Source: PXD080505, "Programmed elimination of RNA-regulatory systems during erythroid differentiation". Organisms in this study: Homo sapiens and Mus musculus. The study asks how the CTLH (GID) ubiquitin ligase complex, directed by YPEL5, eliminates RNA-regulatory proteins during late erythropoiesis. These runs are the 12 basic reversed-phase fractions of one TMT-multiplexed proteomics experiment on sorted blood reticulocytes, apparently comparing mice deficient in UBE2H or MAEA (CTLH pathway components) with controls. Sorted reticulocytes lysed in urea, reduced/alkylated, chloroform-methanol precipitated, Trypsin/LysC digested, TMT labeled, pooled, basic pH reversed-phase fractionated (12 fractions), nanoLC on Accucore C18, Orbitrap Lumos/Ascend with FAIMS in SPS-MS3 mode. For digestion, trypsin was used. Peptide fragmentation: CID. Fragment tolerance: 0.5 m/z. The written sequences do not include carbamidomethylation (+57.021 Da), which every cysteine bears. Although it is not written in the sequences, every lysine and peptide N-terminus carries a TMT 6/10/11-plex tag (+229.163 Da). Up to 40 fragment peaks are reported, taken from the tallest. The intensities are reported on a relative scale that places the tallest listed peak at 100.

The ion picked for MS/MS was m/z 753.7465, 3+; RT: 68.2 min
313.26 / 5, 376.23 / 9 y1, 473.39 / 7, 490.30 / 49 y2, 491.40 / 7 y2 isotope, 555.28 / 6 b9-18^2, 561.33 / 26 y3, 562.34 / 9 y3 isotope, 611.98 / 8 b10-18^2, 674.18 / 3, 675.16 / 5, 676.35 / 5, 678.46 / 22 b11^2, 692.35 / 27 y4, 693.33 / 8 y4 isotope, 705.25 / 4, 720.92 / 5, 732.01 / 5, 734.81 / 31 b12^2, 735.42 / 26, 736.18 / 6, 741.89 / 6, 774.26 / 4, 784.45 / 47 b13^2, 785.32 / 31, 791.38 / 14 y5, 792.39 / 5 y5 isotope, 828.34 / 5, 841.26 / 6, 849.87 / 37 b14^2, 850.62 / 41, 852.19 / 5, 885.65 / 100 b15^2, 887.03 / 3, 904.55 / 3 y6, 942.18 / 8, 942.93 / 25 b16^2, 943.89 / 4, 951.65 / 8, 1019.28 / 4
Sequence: HSPMVASSTLDIVMANK
Probability: 99%
Modified residues: only the fixed ones
Molecular formula: C92[13C]8H169N23[15N]2O29S2
Explained intensity: 69%
Bond coverage: 6 of 16
Organism: Mus musculus
Neutral mass: 2258.218 Da
Order not shown by the fragments: H1-D11